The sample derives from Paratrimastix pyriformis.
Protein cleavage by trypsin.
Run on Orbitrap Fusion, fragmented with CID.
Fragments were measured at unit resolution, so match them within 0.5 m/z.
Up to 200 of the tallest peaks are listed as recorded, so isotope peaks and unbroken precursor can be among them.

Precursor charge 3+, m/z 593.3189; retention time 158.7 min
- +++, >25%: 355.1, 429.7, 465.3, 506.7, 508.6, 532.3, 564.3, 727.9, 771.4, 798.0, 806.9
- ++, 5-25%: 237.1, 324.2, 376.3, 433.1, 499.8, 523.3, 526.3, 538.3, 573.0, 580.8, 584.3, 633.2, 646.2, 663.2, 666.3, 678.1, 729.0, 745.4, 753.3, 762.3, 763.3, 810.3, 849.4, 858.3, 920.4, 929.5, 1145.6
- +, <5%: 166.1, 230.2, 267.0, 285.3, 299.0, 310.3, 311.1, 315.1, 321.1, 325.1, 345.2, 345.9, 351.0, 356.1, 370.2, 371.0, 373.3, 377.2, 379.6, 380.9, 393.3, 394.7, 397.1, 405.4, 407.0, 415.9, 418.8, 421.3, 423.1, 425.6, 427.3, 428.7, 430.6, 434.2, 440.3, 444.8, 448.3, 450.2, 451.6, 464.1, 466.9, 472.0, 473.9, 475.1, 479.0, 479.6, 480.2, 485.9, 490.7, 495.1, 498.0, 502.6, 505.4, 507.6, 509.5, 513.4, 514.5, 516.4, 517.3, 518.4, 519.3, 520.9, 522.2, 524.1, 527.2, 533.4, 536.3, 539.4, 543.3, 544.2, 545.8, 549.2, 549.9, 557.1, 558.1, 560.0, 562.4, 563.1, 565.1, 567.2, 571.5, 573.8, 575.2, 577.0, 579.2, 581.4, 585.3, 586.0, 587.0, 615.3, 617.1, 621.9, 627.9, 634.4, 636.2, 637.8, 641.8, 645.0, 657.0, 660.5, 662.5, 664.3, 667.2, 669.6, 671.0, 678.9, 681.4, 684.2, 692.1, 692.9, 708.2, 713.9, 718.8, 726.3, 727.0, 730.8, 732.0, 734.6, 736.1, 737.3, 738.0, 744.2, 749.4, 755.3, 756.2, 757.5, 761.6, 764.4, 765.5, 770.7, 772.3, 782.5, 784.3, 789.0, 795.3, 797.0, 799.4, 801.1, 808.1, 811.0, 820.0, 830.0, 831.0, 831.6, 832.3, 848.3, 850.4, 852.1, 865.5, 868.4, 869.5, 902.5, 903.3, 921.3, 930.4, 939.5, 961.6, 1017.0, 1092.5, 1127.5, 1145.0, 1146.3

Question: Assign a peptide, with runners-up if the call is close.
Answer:
* [+229.1629]-DTAEVLASEPLVSAF | 0.99

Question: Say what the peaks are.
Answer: y2 237.1, y3 324.2, y4 423.1, b6^2 429.7, b7^2 465.3, b8-18^2 499.8, b8^2 or y10-18^2 508.6, b3 517.3, b3 isotope 518.4, b9-18^2 564.3, y6-18 615.3, y6 633.2, y6 isotope 634.4, b4 646.2, b11^2 678.1, b12^2 727.9, b5 745.4, y7 762.3, y7 isotope 763.3, b13^2 771.4, b14-18^2 798.0, b14^2 806.9, y8 849.4, y8 isotope 850.4, b6 858.3, y9 920.4, y9 isotope 921.3, b7 929.5, b7 isotope 930.4, b9 1145.6

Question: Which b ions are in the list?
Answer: b3, b4, b5, b6, b7, b9, b11, b12, b13 and b14.